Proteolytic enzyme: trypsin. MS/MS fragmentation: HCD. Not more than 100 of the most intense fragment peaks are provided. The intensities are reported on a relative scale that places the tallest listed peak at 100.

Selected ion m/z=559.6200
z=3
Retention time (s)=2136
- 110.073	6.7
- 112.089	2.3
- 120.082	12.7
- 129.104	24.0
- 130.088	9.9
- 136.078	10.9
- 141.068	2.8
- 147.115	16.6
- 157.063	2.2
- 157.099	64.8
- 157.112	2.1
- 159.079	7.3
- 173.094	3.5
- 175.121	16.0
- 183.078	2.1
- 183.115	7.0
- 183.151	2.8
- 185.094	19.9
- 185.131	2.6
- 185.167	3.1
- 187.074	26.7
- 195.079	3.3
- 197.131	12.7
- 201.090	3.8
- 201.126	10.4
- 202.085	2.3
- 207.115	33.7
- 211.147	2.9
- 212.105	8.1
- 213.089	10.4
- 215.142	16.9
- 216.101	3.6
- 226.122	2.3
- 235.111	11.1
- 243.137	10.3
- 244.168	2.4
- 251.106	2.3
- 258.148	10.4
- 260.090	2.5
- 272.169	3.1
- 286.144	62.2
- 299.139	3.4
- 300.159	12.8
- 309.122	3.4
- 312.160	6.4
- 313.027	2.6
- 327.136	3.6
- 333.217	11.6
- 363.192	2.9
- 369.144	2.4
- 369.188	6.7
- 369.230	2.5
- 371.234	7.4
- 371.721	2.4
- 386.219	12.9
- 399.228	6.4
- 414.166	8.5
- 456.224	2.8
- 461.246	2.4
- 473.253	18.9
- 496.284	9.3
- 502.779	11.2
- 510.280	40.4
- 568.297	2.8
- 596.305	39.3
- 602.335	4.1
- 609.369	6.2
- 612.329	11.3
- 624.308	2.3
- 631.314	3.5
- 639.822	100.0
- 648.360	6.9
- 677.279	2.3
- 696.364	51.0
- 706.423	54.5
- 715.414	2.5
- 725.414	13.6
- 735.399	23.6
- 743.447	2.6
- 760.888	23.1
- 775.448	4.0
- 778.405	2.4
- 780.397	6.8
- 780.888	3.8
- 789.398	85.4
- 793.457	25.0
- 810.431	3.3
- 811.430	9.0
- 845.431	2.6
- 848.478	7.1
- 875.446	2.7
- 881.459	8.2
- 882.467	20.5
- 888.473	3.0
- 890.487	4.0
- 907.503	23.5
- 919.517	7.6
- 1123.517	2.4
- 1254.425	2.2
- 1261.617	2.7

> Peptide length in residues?
Length: 16 residues.

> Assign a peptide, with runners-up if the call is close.
VGELSGDNYLRSPGGR (confident)

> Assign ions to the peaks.
112.089: imm R-NH3
129.104: a2
136.078: imm Y
157.099: b2
157.112: y1-H2O
159.079: int. GE-CO
175.121: y1
183.115: int. LS-H2O
185.094: int. SP
187.074: int. GE
201.126: int. LS
212.105: int. PGG
215.142: int. EL-CO
243.137: int. EL
258.148: a3
260.090: int. SGD
286.144: b3
299.139: int. SPGG
300.159: int. GEL
371.234: a4
371.721: y7^2
386.219: y4
399.228: b4
456.224: y5-NH3
473.253: y5
510.280: y9^2
596.305: y11^2
612.329: y6-NH3
631.314: y12-NH3^2
639.822: y12^2
696.364: y13^2
725.414: y7-NH3
760.888: y14^2
780.397: y15-H2O^2
780.888: y15-NH3^2
789.398: y15^2
888.473: y8-NH3
1261.617: y12-NH3

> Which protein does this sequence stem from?
Interleukin-17 receptor A (IL17RA, Q96F46), residues 550 to 565.

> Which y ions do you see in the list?
y1, y4, y5, y7, y9, y11, y12, y13, y14 and y15.